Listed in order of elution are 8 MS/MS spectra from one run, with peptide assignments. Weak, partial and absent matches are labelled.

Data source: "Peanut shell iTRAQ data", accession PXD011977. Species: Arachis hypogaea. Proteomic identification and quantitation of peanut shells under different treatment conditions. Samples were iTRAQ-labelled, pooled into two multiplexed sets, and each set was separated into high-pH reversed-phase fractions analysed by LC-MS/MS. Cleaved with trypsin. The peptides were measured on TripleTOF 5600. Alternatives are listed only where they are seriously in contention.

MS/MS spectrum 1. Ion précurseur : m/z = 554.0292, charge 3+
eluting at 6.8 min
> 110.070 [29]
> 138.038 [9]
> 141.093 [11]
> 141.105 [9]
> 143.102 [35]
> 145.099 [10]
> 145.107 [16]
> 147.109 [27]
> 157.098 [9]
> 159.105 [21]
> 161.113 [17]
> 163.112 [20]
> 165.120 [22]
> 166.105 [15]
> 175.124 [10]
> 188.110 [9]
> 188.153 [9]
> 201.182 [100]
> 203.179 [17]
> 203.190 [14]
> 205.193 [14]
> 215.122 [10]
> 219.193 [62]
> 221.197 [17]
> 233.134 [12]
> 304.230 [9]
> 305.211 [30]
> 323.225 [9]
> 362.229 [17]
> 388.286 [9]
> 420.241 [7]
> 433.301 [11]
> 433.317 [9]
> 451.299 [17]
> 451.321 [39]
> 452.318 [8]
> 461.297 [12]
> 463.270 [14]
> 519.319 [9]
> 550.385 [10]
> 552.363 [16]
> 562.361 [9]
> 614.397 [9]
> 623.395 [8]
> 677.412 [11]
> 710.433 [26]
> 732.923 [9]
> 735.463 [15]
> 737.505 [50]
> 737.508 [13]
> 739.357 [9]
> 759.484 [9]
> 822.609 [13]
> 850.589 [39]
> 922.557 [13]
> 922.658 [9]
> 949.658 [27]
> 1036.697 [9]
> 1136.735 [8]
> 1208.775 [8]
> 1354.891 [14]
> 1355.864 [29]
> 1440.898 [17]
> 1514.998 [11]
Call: [iTRAQ8plex]-K[iTRAQ8plex]LVSATK[iTRAQ8plex] as its M+1 isotope (prob. 0.99)
Fragment matches:
305.21	whole tag
451.32	y1
552.36	y2
623.40	y3
710.43	y4
737.51	b1
822.61	a2
850.59	b2
949.66	b3
1036.70	b4
1208.78	b6

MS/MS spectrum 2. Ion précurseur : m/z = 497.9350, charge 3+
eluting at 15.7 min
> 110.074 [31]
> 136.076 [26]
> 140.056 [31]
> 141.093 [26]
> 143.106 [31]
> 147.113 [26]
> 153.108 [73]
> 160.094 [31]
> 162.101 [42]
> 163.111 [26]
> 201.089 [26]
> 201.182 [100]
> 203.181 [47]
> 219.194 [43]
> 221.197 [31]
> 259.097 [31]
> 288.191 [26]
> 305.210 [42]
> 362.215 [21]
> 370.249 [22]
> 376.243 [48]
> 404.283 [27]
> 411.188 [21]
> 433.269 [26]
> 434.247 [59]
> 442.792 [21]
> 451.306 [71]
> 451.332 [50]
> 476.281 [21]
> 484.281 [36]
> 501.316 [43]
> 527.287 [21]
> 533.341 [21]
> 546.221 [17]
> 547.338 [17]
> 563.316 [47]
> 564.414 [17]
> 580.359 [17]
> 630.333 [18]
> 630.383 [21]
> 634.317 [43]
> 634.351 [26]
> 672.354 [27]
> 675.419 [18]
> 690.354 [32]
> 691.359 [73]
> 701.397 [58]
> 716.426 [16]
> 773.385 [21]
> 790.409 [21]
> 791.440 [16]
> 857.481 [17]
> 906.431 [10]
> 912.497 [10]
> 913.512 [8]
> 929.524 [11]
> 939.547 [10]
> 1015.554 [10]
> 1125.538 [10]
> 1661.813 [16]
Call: [iTRAQ8plex]-EEAGVAENVIR as its M+1 isotope (prob. 0.95)
Fragment matches:
305.21	whole tag
370.25	y3-NH3
434.25	b1
484.28	y4-NH3
501.32	y4
691.36	b4
701.40	y6
790.41	b5
857.48	y8

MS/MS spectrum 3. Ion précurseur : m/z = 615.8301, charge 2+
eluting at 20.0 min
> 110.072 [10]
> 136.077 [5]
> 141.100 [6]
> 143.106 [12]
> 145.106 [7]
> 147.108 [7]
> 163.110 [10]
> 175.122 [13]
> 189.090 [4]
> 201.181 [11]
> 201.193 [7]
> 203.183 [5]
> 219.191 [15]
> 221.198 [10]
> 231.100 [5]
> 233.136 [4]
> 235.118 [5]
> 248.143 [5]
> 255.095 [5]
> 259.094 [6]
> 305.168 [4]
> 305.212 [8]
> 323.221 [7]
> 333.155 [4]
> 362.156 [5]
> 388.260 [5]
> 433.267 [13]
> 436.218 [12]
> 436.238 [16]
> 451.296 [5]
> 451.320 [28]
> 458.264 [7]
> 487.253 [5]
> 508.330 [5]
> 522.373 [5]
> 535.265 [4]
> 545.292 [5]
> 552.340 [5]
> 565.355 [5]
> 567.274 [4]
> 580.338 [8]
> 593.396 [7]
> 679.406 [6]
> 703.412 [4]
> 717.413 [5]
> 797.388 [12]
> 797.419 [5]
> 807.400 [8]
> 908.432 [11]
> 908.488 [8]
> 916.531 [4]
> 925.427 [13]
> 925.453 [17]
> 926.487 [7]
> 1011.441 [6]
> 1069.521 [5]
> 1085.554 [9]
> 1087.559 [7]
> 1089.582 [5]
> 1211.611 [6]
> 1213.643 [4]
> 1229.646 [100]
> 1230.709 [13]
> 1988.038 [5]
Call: [iTRAQ8plex]-QFVDNFR as its M+1 isotope (prob. 0.55)
Fragment matches:
175.12	y1
305.21	whole tag
433.27	b1
436.24	y3
552.34	a2
580.34	b2
679.41	b3
797.39	y6
908.49	b5
1229.65	p

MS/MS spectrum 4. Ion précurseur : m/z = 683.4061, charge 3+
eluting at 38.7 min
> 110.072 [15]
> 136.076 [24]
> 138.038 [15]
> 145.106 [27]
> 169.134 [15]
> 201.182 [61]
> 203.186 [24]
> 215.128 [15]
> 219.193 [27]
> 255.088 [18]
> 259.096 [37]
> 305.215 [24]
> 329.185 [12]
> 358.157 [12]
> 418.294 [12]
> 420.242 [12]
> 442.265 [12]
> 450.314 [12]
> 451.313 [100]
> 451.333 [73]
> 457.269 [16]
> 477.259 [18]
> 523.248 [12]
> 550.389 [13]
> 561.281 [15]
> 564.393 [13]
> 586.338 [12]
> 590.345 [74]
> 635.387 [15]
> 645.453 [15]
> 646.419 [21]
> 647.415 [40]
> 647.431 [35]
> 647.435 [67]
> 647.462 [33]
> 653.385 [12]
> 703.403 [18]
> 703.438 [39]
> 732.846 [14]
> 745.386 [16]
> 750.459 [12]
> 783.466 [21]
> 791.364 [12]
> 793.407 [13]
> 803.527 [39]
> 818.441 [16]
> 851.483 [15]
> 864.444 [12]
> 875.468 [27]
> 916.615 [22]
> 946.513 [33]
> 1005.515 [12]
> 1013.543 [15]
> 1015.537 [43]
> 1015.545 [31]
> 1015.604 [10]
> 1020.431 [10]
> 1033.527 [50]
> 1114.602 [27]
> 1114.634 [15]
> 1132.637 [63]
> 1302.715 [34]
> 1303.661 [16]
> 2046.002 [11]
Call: [iTRAQ8plex]-DGLLN[Deamidated]GASVLGVPVK[iTRAQ8plex] (prob. 0.99)
Taxon: Arachis hypogaea
Fragment matches:
420.24	b1
451.31	y1
477.26	b2
550.39	y2
590.35	b3
647.44	y3
703.44	b4
803.53	y5
818.44	b5
875.47	b6
916.62	y6
946.51	b7
1015.54	b8-H2O
1033.53	b8
1114.60	b9-H2O
1132.64	b9
1302.72	b11

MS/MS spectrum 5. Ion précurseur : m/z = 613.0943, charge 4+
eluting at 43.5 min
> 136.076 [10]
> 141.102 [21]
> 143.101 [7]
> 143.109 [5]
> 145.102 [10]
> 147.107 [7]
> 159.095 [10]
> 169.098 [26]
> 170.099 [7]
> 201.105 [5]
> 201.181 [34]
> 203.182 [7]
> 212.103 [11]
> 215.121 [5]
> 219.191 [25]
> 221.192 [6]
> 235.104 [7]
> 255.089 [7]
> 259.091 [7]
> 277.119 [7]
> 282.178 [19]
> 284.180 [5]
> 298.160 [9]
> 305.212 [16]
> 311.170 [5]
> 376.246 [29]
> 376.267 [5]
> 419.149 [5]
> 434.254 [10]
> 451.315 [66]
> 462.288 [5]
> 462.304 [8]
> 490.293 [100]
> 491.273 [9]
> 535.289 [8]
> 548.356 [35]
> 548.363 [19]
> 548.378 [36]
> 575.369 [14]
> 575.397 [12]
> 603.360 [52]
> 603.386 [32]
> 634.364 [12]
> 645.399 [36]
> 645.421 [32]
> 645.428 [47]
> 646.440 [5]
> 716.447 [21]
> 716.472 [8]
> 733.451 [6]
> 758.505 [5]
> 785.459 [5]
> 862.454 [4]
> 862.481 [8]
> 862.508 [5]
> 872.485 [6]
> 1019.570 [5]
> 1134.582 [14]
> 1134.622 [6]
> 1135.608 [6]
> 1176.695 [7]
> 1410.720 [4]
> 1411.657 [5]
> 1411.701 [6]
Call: [iTRAQ8plex]-ANLLSSEDFEPALIPPK[iTRAQ8plex] (prob. 0.75)
Fragment matches:
305.21	whole tag
376.25	b1
451.32	y1
462.30	a2
490.29	b2
548.38	y2
603.39	b3
645.42	y3
716.47	b4
758.51	y4
1019.57	b7
1134.58	b8
1410.72	b10

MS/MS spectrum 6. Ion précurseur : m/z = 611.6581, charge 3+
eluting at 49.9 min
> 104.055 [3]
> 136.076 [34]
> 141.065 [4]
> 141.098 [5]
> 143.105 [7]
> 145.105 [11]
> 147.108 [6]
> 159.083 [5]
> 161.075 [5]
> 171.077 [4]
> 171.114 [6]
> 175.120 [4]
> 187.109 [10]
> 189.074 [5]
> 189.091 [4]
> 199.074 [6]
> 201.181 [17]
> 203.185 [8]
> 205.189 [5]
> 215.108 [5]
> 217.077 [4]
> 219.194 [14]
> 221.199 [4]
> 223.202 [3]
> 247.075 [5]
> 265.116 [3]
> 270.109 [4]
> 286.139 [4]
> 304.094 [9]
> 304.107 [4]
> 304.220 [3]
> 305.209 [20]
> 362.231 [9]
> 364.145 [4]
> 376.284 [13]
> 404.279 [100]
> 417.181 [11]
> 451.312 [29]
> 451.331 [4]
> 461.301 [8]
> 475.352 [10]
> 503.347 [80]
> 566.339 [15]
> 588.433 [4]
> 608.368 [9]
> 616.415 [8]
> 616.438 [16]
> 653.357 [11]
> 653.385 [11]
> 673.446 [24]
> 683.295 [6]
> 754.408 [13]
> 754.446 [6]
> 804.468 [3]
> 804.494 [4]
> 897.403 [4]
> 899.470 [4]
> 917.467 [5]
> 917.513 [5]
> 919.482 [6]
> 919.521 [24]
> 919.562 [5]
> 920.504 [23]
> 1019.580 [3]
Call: [iTRAQ8plex]-GVFITIVDYSEER as its M+1 isotope (prob. 0.45)
Fragment matches:
136.08	imm. Y
175.12	y1
305.21	whole tag
362.23	b1
461.30	b2
608.37	b3
683.30	y5
804.49	b5-H2O
897.40	y7

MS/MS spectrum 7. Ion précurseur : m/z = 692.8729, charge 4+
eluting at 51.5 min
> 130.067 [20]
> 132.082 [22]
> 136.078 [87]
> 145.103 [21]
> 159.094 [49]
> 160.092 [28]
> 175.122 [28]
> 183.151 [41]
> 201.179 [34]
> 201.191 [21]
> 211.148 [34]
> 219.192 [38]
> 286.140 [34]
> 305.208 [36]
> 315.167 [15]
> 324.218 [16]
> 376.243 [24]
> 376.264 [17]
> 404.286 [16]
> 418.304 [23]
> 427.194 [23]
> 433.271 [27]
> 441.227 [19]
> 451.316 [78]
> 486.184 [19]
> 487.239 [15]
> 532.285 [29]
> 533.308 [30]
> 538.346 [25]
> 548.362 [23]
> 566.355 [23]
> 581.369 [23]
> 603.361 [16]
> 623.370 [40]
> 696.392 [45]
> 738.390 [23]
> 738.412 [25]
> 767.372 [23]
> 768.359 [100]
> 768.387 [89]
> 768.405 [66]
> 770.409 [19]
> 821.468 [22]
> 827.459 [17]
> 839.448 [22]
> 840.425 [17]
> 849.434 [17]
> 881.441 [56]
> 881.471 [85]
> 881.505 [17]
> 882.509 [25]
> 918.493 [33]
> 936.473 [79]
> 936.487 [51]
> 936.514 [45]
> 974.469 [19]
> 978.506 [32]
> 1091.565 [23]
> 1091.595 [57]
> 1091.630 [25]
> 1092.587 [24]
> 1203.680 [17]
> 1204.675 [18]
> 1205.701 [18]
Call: [iTRAQ8plex]-AGYGDLPIIVGEVGWPTDGDK[iTRAQ8plex] as its M+1 isotope (prob. 0.99)
Fragment matches:
136.08	imm. Y
159.09	imm. W
286.14	int. GDL
376.24	b1
433.27	b2
451.32	y1
486.18	int. PTDGD
566.36	y2
623.37	y3
738.39	y4
768.39	b5
839.45	y5
881.47	b6
918.49	y6-H2O
936.49	y6
978.51	b7
1091.60	b8
1204.68	b9

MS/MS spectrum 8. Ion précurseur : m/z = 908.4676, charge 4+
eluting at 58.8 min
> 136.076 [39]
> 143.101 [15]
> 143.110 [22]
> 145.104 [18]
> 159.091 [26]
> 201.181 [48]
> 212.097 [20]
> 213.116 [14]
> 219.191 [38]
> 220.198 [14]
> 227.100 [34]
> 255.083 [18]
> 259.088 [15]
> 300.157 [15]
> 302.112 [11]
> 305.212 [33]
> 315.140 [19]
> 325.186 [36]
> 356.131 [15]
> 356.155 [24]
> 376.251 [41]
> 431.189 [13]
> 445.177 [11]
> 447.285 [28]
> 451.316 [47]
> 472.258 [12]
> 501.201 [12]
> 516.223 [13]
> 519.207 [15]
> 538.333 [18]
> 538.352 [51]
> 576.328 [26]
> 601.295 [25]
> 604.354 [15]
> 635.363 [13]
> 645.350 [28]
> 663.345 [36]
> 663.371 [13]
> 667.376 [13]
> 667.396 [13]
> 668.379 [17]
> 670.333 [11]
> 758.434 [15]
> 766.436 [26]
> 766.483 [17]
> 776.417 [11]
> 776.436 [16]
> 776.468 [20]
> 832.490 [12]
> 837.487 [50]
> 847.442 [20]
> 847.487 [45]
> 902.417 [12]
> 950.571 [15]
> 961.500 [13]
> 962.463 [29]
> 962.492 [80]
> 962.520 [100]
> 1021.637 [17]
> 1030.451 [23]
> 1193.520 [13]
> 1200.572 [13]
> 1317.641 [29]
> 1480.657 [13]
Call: [iTRAQ8plex]-AAESLADPEEYPNLFEDWQVALAVESK[iTRAQ8plex] as its M+1 isotope (prob. 0.80); else [iTRAQ8plex]-AAESLADPEEYPN[Deamidated]LFEDWQVALAVESK[iTRAQ8plex] (prob. 0.15)
The 1 Da shift has two readings: isotope or deamidation.
Taxon: Arachis hypogaea
Fragment matches, taking the likeliest candidate:
136.08	imm. Y
159.09	imm. W
300.16	int. LAD
302.11	int. DW
305.21	whole tag
325.19	int. PNL
376.25	b1
447.29	b2
451.32	y1
472.26	int. PNLF
519.21	int. PEEY
538.35	y2
576.33	b3
601.30	int. PNLFE
635.36	a4
645.35	b4-H2O
663.37	b4
667.40	y3
758.43	b5-H2O
766.44	y11-H2O++
776.44	b5
837.49	y5
847.49	b6
950.57	y6
961.50	y14-NH3++
962.52	b7
1021.64	y7
1317.64	b10